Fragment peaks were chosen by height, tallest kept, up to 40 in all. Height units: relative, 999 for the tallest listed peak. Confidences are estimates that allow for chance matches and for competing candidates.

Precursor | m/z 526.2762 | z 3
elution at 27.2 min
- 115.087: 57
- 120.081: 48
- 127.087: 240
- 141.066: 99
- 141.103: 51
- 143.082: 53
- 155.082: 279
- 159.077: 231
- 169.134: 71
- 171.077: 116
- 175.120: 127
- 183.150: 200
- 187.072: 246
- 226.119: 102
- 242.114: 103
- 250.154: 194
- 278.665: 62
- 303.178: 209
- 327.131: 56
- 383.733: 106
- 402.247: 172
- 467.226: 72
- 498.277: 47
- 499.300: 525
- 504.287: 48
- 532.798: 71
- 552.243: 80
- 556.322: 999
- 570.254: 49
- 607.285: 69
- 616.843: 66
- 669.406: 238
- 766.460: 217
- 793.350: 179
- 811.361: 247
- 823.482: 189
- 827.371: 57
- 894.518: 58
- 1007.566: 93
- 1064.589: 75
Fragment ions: y6 556.32 | y5 499.30 | internal GP 155.08 | b10 811.36 | b2 187.07 | internal GP-CO 127.09 | y7 669.41 | a2 159.08 | y8 766.46 | y3 303.18 | y5²⁺ 250.15 | y9 823.48 | b10-H2O 793.35 | y4 402.25 | y1 175.12 | internal GP[+15.9949] 171.08 | y8²⁺ 383.73 | internal AGP[+15.9949] 242.11 | internal GPA 226.12 | y11 1007.57 | b7-H2O 552.24 | y12 1064.59 | internal PAGP[+15.9949]AG 467.23 | y12²⁺ 532.80 | y14²⁺ 616.84 | y6²⁺ 278.67 | y10 894.52 | b4-H2O 327.13 | internal GP[+15.9949]-CO 143.08 | b7 570.25 | y11²⁺ 504.29
Candidate peptides: {"GETGPAGP[+15.9949]AGPIGPVGAR": "90%"}
PTMs: oxidation on P8 | Calculated mass: 1575.8005 Da | Mass error: +4.0 ppm | Share of listed intensity explained: 89% | Cleavages seen: 13 of 17 | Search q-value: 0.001 | Order taken from the database: G1-E2, T3-G4, P5-A6, G16-A17

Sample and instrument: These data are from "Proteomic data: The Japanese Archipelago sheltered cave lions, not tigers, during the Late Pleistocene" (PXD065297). Experimental condition: organism: Panthera leo; material: bone; setting: modern museum specimen; extract: ammonium bicarbonate extraction, trypsin digestion. enzyme=trypsin. Spectra were acquired by HCD fragmentation; the instrument was Orbitrap Exploris 480.